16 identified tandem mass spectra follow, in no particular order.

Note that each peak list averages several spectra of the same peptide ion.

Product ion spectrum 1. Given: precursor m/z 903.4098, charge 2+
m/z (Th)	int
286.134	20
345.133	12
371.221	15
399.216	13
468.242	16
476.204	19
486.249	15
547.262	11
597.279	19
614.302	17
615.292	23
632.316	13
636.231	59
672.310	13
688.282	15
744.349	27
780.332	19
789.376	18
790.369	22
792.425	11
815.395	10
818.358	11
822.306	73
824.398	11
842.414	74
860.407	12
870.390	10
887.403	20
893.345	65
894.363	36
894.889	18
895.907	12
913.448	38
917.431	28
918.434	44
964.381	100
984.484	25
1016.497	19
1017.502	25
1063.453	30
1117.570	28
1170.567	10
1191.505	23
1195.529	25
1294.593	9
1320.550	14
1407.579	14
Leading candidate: VADLSEQVAAWC(+57.02)DADR (prob. 99%)
Matched peaks: 476.204 (y4); 636.231 (y5 +C(+57.02)); 822.306 (y6 +W); 893.345 (y7 +A); 964.381 (y8 +A); 1063.453 (y9 +V); 1191.505 (y10 +Q); 1320.550 (y11 +E); 1407.579 (y12 +S); 286.134 (b3 +VAD); 399.216 (b4 +L); 486.249 (b5 +S); 615.292 (b6 +E); 842.414 (b8 +QV); 913.448 (b9 +A); 984.484 (b10 +A); 1170.567 (b11 +W); 468.242 (b5-H2O); 597.279 (b6-H2O); 824.398 (b8-H2O); 371.221 (a4); 894.889 (prec-NH3^2); 345.133 (int SEQ); 894.363 (y7 isotope)

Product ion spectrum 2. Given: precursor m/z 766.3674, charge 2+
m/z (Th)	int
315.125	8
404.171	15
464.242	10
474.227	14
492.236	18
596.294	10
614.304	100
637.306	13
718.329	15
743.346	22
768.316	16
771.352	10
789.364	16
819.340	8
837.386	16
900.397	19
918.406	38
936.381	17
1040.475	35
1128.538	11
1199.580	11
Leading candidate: VFSSAPEAEPLAEGQ (prob. 90%)
Matched peaks: 404.171 (y4); 614.304 (y6 +PL); 743.346 (y7 +E); 1040.475 (y10 +PEA); 492.236 (b5); 718.329 (b7 +PE); 789.364 (b8 +A); 918.406 (b9 +E); 1128.538 (b11 +PL); 1199.580 (b12 +A); 315.125 (y3-H2O); 596.294 (y6-H2O); 474.227 (b5-H2O); 771.352 (b8-H2O); 900.397 (b9-H2O); 464.242 (a5); 637.306 (int PEAEPL)

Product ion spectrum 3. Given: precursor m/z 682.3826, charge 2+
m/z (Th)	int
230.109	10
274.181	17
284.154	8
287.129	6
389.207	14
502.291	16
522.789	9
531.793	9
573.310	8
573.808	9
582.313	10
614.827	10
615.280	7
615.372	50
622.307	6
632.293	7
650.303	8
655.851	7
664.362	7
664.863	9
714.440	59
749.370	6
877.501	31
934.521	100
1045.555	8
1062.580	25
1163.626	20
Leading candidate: VTTQGYVLIDVR (prob. 99%)
Matched peaks: 274.181 (y2 +VR); 389.207 (y3 +D); 502.291 (y4 +I); 615.372 (y5 +L); 714.440 (y6 +V); 877.501 (y7 +Y); 934.521 (y8 +G); 1062.580 (y9 +Q); 531.793 (y9^2); 1163.626 (y10 +T); 582.313 (y10^2); 650.303 (b6); 749.370 (b7 +V); 1045.555 (y9-NH3); 522.789 (y9-H2O^2); 573.310 (y10-H2O^2); 573.808 (y10-NH3^2); 284.154 (b3-H2O); 632.293 (b6-H2O); 622.307 (a6); 230.109 (int TQ); 287.129 (int TQG)

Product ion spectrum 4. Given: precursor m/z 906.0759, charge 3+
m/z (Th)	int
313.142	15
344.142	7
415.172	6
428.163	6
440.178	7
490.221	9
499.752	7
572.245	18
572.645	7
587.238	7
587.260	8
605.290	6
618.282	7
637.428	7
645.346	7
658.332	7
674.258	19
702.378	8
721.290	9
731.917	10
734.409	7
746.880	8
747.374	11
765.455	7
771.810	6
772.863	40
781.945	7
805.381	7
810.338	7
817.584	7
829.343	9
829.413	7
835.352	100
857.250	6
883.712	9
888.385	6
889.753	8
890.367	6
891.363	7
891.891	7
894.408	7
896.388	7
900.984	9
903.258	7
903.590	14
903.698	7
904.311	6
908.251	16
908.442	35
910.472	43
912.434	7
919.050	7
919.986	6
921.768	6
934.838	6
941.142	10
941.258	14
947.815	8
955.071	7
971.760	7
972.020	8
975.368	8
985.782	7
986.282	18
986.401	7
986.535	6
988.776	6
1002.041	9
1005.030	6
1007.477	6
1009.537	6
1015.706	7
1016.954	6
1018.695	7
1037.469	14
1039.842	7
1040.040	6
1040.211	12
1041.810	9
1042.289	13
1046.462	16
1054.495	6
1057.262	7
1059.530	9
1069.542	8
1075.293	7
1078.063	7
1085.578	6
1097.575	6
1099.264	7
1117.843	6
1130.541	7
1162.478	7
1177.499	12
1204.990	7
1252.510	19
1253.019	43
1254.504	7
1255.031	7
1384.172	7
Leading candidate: VIPGSADGQFEFGSFMSATLSC(+57.02)DHR (prob. 90%)
Matched peaks: 587.238 (y4); 674.258 (y5 +S); 888.385 (y7 +TL); 1046.462 (y9 +SA); 1177.499 (y10 +M); 1252.510 (y23^2); 835.352 (y23^3); 1253.019 (y23^2 isotope)

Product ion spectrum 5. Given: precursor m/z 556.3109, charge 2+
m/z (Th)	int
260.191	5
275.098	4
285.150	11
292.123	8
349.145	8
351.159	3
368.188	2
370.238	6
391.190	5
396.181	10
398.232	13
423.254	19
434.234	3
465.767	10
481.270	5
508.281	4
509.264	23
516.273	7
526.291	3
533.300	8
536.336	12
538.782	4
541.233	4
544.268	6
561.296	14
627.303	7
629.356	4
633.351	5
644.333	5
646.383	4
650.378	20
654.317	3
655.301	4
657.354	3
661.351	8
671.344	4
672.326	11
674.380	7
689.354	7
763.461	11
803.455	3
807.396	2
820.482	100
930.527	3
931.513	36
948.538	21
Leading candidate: YQGLNLYLK (prob. 99%)
Matched peaks: 260.191 (y2 +LK); 423.254 (y3 +Y); 536.336 (y4 +L); 650.378 (y5 +N); 763.461 (y6 +L); 820.482 (y7 +G); 948.538 (y8 +Q); 292.123 (b2 +YQ); 349.145 (b3 +G); 689.354 (b6 +LNL); 633.351 (y5-NH3); 803.455 (y7-NH3); 931.513 (y8-NH3); 275.098 (b2-NH3); 671.344 (b6-H2O); 672.326 (b6-NH3); 661.351 (a6); 285.150 (int GLN); 391.190 (int NLY); 398.232 (int GLNL)

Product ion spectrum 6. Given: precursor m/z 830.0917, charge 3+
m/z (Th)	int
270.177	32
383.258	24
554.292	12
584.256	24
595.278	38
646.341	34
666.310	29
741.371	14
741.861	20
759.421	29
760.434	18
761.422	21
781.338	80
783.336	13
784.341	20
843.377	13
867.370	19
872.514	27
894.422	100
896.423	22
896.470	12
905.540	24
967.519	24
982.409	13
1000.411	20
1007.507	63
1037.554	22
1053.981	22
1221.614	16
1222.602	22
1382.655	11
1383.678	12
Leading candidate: VGLLPETNAAAETDVLLDAWDFK (prob. 90%)
Matched peaks: 595.278 (y4); 666.310 (y5 +A); 781.338 (y6 +D); 894.422 (y7 +L); 1007.507 (y8 +L); 270.177 (b3 +VGL); 383.258 (b4 +L); 1037.554 (b11); 1382.655 (b14 +ETD); 584.256 (int PETNAA); 1383.678 (b14 isotope)

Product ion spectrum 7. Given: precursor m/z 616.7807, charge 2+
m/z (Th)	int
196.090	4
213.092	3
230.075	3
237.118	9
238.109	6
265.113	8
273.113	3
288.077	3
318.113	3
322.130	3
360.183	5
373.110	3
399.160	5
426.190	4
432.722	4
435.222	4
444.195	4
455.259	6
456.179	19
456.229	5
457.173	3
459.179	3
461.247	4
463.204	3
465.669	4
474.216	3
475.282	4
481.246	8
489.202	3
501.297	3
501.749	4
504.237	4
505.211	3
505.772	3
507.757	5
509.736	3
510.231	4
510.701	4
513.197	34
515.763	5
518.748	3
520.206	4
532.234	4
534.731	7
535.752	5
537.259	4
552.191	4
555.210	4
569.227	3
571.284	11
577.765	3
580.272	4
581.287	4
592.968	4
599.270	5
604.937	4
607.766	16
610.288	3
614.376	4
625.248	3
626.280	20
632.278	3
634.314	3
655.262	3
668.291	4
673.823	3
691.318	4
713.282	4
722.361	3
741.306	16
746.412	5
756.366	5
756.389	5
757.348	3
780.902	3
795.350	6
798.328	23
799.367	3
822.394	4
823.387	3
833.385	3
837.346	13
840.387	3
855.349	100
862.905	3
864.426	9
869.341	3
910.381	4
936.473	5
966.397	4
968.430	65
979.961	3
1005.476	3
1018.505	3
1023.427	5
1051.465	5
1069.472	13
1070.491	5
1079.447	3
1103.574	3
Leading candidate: YTIGGDLGGGEGH (prob. 99%)
Matched peaks: 213.092 (y2 +GH); 399.160 (y4 +GE); 456.179 (y5 +G); 513.197 (y6 +G); 626.280 (y7 +L); 741.306 (y8 +D); 798.328 (y9 +G); 855.349 (y10 +G); 968.430 (y11 +I); 1069.472 (y12 +T); 265.113 (b2 +YT); 435.222 (b4 +IG); 837.346 (y10-H2O); 1051.465 (y12-H2O); 360.183 (b3-H2O); 237.118 (a2); 607.766 (prec-H2O^2); 230.075 (int GGD); 1070.491 (y12 isotope)

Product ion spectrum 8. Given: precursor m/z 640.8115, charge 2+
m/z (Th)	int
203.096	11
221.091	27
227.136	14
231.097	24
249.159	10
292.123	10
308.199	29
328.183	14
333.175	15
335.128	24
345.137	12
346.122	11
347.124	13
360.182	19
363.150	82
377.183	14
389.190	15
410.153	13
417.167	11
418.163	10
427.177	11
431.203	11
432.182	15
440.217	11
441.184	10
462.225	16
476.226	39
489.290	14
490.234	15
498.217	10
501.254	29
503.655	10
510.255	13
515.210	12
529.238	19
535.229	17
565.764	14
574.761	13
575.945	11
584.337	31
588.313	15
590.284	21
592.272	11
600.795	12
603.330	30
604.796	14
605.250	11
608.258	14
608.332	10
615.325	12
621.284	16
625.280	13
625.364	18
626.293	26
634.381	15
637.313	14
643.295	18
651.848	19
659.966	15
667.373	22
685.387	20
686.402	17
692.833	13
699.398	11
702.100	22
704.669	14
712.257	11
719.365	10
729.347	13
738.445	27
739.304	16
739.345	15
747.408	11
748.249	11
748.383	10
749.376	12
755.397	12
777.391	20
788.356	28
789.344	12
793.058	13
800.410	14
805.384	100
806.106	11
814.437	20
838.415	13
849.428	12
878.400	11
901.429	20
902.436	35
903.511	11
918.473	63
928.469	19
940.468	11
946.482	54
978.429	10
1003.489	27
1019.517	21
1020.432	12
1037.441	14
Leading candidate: YGNPPIYITEN (prob. 99%)
Matched peaks: 363.150 (y3 +TEN); 476.226 (y4 +I); 849.428 (y7 +PIY); 946.482 (y8 +P); 221.091 (b2 +YG); 335.128 (b3 +N); 432.182 (b4 +P); 529.238 (b5 +P); 805.384 (b7 +IY); 918.473 (b8 +I); 1019.517 (b9 +T); 345.137 (y3-H2O); 346.122 (y3-NH3); 621.284 (y5-H2O); 928.469 (y8-H2O); 788.356 (b7-NH3); 901.429 (b8-NH3); 777.391 (a7); 308.199 (int PPI); 584.337 (int PPIYI); 685.387 (int PPIYIT); 686.402 (int PPIYIT isotope)

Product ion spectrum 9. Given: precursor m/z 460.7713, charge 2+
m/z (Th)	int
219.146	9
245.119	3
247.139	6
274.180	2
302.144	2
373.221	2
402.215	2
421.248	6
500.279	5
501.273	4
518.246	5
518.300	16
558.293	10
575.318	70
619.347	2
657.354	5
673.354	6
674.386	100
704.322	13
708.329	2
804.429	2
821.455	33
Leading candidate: VFVGPFVR (prob. 99%)
Matched peaks: 274.180 (y2 +VR); 421.248 (y3 +F); 518.300 (y4 +P); 575.318 (y5 +G); 674.386 (y6 +V); 821.455 (y7 +F); 247.139 (b2 +VF); 500.279 (b5 +VGP); 501.273 (y4-NH3); 558.293 (y5-NH3); 657.354 (y6-NH3); 804.429 (y7-NH3); 219.146 (a2); 302.144 (int GPF)

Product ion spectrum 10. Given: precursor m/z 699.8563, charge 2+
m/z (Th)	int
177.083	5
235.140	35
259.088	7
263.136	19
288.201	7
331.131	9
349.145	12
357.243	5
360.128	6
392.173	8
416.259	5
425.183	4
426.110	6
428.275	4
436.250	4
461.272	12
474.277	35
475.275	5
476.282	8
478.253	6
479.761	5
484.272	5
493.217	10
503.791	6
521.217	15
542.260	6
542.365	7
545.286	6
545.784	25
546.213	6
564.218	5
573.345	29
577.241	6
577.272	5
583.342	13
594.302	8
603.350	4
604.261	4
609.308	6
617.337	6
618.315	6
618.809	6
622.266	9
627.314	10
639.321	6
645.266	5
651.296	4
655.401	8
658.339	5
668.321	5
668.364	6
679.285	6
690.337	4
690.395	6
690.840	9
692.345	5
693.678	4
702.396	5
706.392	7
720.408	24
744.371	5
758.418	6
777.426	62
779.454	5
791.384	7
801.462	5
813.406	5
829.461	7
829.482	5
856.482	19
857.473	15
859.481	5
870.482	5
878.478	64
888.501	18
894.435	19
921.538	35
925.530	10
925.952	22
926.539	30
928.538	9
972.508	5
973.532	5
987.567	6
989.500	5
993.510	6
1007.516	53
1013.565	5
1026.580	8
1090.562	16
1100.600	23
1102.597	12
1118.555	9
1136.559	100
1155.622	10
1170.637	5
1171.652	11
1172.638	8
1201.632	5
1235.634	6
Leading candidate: YVEETGFVWLR (prob. 99%)
Matched peaks: 288.201 (y2 +LR); 474.277 (y3 +W); 573.345 (y4 +V); 720.408 (y5 +F); 777.426 (y6 +G); 878.478 (y7 +T); 1007.516 (y8 +E); 1136.559 (y9 +E); 1235.634 (y10 +V); 618.315 (y10^2); 263.136 (b2 +YV); 392.173 (b3 +E); 521.217 (b4 +E); 622.266 (b5 +T); 679.285 (b6 +G); 989.500 (y8-H2O); 1118.555 (y9-H2O); 609.308 (y10-H2O^2); 604.261 (b5-H2O); 235.140 (a2); 493.217 (a4); 651.296 (a6); 690.840 (prec-H2O^2); 259.088 (int EE); 475.275 (y3 isotope); 618.809 (y10^2 isotope)

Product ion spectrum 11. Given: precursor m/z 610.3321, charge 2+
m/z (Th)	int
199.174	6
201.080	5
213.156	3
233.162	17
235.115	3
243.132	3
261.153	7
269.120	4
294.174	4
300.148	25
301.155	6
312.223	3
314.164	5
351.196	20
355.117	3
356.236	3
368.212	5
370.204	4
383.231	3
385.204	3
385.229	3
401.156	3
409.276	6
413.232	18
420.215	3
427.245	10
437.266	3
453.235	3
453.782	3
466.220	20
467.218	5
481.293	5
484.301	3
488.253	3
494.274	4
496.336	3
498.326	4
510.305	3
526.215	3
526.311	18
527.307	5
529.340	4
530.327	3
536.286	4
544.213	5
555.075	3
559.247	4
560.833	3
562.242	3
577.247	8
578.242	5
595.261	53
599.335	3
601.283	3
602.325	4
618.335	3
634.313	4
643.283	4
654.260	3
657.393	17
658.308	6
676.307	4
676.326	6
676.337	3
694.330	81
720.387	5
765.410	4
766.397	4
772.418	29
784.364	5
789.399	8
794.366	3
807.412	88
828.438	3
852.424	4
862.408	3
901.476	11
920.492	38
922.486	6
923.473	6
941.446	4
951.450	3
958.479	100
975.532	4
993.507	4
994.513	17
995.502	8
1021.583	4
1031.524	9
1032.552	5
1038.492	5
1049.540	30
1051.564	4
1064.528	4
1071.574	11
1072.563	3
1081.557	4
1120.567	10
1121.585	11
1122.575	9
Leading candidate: VAELLVEN(+0.98)GFK (prob. 99%)
Matched peaks: 294.174 (y2 +FK); 351.196 (y3 +G); 466.220 (y4 +N(+0.98)); 595.261 (y5 +E); 694.330 (y6 +V); 807.412 (y7 +L); 920.492 (y8 +L); 1049.540 (y9 +E); 1120.567 (y10 +A); 300.148 (b3 +VAE); 413.232 (b4 +L); 526.311 (b5 +L); 577.247 (y5-H2O); 578.242 (y5-NH3); 676.326 (y6-H2O); 789.399 (y7-H2O); 1031.524 (y9-H2O); 852.424 (b8-NH3); 498.326 (a5); 201.080 (int AE); 213.156 (int LV); 243.132 (int EL); 314.164 (int AEL); 401.156 (int VEN(+0.98)G); 427.245 (int AELL); 301.155 (b3 isotope); 467.218 (y4 isotope); 527.307 (b5 isotope); 1121.585 (y10 isotope); 1122.575 (y10 2nd isotope)

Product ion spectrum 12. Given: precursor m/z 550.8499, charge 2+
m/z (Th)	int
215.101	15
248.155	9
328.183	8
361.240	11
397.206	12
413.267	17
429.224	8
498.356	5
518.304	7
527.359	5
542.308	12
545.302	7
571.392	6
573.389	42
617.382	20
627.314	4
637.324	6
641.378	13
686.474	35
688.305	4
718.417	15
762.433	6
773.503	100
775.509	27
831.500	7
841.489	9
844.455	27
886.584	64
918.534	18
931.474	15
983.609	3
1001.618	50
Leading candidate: VDLSLLVITK (prob. 99%)
Matched peaks: 248.155 (y2 +TK); 361.240 (y3 +I); 573.389 (y5 +LV); 686.474 (y6 +L); 773.503 (y7 +S); 886.584 (y8 +L); 1001.618 (y9 +D); 215.101 (b2 +VD); 328.183 (b3 +L); 641.378 (b6 +SLL); 983.609 (y9-H2O); 397.206 (b4-H2O); 413.267 (int SLLV); 429.224 (int DLSL)

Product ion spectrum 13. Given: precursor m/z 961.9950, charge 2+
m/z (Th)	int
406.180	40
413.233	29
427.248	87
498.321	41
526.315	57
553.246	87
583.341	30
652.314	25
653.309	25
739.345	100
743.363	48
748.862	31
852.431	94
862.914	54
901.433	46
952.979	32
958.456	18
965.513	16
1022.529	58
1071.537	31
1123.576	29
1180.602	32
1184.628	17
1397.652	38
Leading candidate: VVLDVGC(+57.02)GTGILSVFC(+57.02)AR (prob. 99%)
Matched peaks: 406.180 (y3 +C(+57.02)AR); 553.246 (y4 +F); 652.314 (y5 +V); 739.345 (y6 +S); 852.431 (y7 +L); 965.513 (y8 +I); 1022.529 (y9 +G); 1123.576 (y10 +T); 1180.602 (y11 +G); 1397.652 (y13 +GC(+57.02)); 748.862 (y14^2 +V); 862.914 (y16^2 +LD); 427.248 (b4); 526.315 (b5 +V); 583.341 (b6 +G); 743.363 (b7 +C(+57.02)); 901.433 (b9 +GT); 958.456 (b10 +G); 1071.537 (b11 +I); 1184.628 (b12 +L); 498.321 (a5); 952.979 (prec-H2O^2)

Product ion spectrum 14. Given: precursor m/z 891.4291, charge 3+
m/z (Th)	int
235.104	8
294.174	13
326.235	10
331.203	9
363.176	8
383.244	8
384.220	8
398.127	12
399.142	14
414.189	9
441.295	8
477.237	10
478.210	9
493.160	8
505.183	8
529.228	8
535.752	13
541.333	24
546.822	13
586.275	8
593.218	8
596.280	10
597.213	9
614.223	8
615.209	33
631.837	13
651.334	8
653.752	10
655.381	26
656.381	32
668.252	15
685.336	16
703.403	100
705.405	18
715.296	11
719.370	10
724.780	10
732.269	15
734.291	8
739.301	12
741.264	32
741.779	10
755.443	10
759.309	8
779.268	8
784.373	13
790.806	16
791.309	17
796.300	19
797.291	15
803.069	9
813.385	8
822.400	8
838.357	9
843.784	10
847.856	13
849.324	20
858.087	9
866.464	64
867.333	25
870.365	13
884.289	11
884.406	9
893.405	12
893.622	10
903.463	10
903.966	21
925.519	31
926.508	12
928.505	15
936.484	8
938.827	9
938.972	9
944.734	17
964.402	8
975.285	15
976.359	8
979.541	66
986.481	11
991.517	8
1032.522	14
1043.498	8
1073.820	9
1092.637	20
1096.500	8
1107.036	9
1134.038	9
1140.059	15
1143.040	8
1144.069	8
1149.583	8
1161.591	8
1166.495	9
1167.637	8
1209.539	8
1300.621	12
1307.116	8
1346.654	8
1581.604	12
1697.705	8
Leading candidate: YDGSSTGQAPGEDSEVILYPQAIFK (prob. 90%)
Matched peaks: 294.174 (y2 +FK); 703.403 (y6); 866.464 (y7 +Y); 979.541 (y8 +L); 1092.637 (y9 +I); 546.822 (y9^2); 903.463 (y16^2); 938.972 (y17^2 +A); 668.252 (b7); 796.300 (b8 +Q); 867.333 (b9 +A); 964.402 (b10 +P); 593.218 (b6-H2O); 779.268 (b8-NH3); 849.324 (b9-H2O); 326.235 (int VIL); 399.142 (int PGED); 615.209 (int PGEDSE); 797.291 (b8 isotope)

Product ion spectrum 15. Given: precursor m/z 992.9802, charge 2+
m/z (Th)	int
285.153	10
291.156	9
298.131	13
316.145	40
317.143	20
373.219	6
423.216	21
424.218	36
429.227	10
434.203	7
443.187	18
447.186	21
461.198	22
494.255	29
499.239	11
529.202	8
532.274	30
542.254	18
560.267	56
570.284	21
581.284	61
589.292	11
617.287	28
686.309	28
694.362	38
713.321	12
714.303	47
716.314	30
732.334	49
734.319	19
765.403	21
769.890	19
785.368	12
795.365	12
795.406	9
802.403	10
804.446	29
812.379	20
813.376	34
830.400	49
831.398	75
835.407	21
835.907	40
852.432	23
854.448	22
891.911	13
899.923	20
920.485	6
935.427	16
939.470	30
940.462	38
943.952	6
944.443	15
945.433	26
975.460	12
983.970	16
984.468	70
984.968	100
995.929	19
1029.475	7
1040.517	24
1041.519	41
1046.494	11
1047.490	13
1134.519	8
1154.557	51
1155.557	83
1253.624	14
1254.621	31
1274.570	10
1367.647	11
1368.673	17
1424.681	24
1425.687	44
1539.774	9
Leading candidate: VSEMLGN(+0.98)VNTSSALSAFEK (prob. 85%) / VSEMLGNVN(+0.98)TSSALSAFEK (prob. 15%)
The fragments leave the site open.
Matched peaks (top candidate): 423.216 (y3 +FEK); 494.255 (y4 +A); 581.284 (y5 +S); 694.362 (y6 +L); 765.403 (y7 +A); 852.432 (y8 +S); 939.470 (y9 +S); 1040.517 (y10 +T); 1154.557 (y11 +N); 1253.624 (y12 +V); 1368.673 (y13 +N(+0.98)); 1425.687 (y14 +G); 713.321 (y14^2); 769.890 (y15^2 +L); 835.407 (y16^2 +M); 899.923 (y17^2 +E); 316.145 (b3 +VSE); 447.186 (b4 +M); 560.267 (b5 +L); 617.287 (b6 +G); 732.334 (b7 +N(+0.98)); 831.398 (b8 +V); 945.433 (b9 +N); 1046.494 (b10 +T); 298.131 (b3-H2O); 542.254 (b5-H2O); 714.303 (b7-H2O); 813.376 (b8-H2O); 1029.475 (b10-NH3); 1274.570 (b13-NH3); 532.274 (a5); 589.292 (a6); 983.970 (prec-H2O^2); 984.468 (prec-NH3^2); 461.198 (int SEML); 835.907 (y16^2 isotope); 984.968 (prec-NH3^2 isotope); 1047.490 (b10 isotope)

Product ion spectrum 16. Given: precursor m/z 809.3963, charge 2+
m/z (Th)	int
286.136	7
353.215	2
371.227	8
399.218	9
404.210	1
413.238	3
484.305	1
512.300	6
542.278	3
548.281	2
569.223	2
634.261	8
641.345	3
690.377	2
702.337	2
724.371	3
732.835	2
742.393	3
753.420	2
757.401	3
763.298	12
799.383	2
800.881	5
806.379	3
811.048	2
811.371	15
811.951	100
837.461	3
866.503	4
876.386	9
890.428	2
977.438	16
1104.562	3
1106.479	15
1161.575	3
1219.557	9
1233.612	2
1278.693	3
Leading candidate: VDAIIETLEN(+0.98)DEQK (prob. 95%) / VDAIIETLENDEQ(+0.98)K (prob. 5%)
The fragments leave the site open.
Matched peaks (top candidate): 404.210 (y3 +EQK); 634.261 (y5 +N(+0.98)D); 763.298 (y6 +E); 876.386 (y7 +L); 977.438 (y8 +T); 1106.479 (y9 +E); 1219.557 (y10 +I); 702.337 (y12^2 +AI); 286.136 (b3 +VDA); 399.218 (b4 +I); 512.300 (b5 +I); 641.345 (b6 +E); 742.393 (b7 +T); 724.371 (b7-H2O); 837.461 (b8-H2O); 371.227 (a4); 484.305 (a5); 800.881 (prec-NH3^2); 413.238 (int DAII)

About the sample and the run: In terms of species, the sample is from Zea mays. Frag. method: CID.